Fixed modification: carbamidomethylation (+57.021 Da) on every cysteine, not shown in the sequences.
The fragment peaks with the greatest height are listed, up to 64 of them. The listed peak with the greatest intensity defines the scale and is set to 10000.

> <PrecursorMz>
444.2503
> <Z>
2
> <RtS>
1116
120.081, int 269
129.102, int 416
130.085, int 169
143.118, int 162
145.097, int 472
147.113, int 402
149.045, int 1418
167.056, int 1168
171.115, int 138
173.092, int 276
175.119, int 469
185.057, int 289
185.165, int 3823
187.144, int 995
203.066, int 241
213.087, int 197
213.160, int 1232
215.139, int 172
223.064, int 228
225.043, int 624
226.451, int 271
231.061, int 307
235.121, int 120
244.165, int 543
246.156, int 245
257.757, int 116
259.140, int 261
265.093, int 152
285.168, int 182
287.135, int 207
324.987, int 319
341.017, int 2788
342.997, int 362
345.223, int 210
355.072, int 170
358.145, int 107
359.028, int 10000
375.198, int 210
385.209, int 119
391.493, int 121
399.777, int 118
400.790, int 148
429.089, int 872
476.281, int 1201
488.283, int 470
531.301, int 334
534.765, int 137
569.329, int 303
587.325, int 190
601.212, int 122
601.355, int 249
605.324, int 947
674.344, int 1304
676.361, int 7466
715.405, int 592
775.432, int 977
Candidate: TANILEAR
Certainty: 90%
PTMs: none; Error: -1.3 ppm; Bond coverage: 6 of 7; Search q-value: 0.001; Precursor neutral mass: 886.486 Da; Residues whose order the peaks leave open: T1-A2
Interpreted peaks:
y1 175.119
y2 246.156
y3 375.198
y4 488.283
y6 715.405
b2 173.092
b3 287.135
y7-NH3 2+ 385.209
a2 145.097
a3 259.140

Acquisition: The sample: organism: Mycobacterium smegmatis; material: cell lysate immunoprecipitate; treatment: anti-FLAG pull-down; time: 12 h growth. Proteolysis was carried out with trypsin. Data were collected with HCD fragmentation on orbitrap.